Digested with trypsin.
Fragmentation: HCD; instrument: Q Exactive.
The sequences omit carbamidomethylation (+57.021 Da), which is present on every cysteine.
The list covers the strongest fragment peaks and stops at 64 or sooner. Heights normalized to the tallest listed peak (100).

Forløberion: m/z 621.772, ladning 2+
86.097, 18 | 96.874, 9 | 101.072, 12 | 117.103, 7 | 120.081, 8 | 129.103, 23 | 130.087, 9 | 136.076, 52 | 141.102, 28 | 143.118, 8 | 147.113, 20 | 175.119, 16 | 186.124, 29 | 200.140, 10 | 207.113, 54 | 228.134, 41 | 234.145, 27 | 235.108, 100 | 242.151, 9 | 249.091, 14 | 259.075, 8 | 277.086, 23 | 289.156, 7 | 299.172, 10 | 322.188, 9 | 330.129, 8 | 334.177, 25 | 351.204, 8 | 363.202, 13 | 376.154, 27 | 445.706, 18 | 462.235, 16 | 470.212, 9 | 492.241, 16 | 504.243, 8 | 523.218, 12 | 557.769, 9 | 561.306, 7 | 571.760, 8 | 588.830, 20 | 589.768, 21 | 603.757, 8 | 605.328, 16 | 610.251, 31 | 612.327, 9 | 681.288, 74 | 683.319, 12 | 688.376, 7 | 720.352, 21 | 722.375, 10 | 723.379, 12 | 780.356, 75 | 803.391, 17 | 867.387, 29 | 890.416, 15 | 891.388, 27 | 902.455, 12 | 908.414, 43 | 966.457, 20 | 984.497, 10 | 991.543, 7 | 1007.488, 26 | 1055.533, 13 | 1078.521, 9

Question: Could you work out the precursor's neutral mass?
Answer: 1241.529 Da, from (m/z − 1.00728) × 2.

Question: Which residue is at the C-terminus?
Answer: Arginine, written R.

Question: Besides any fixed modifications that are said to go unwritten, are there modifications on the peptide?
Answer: Reportable modification: yes; oxidation on M1 and oxidation on M4.

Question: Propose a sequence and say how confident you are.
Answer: M[Oxidation]EVM[Oxidation]DLETSR (prob. 99%)

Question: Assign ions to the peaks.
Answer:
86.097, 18 immonium L/I | 96.874, 9 none | 101.072, 12 none | 117.103, 7 none | 120.081, 8 none | 129.103, 23 none | 130.087, 9 none | 136.076, 52 none | 141.102, 28 none | 143.118, 8 none | 147.113, 20 none | 175.119, 16 y1 | 186.124, 29 none | 200.140, 10 none | 207.113, 54 none | 228.134, 41 none | 234.145, 27 none | 235.108, 100 none | 242.151, 9 none | 249.091, 14 a2 | 259.075, 8 b2-H2O | 277.086, 23 b2 | 289.156, 7 none | 299.172, 10 none | 322.188, 9 none | 330.129, 8 none | 334.177, 25 none | 351.204, 8 none | 363.202, 13 y3 | 376.154, 27 b3 | 445.706, 18 none | 462.235, 16 none | 470.212, 9 none | 492.241, 16 y4 | 504.243, 8 none | 523.218, 12 none | 557.769, 9 none | 561.306, 7 none | 571.760, 8 none | 588.830, 20 none | 589.768, 21 p-CH4SO^2+ | 603.757, 8 none | 605.328, 16 y5 | 610.251, 31 none | 612.327, 9 none | 681.288, 74 none | 683.319, 12 none | 688.376, 7 none | 720.352, 21 y6 | 722.375, 10 none | 723.379, 12 none | 780.356, 75 none | 803.391, 17 y7-CH4SO | 867.387, 29 y7 | 890.416, 15 none | 891.388, 27 none | 902.455, 12 y8-CH4SO | 908.414, 43 none | 966.457, 20 y8 | 984.497, 10 none | 991.543, 7 none | 1007.488, 26 none | 1055.533, 13 none | 1078.521, 9 none

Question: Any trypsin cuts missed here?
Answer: The peptide contains none.

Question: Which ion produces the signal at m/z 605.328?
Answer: The m/z 605.328 peak is y5, meaning the last 5 residues (LETSR), charge 1+.

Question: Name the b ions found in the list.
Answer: b2 and b3.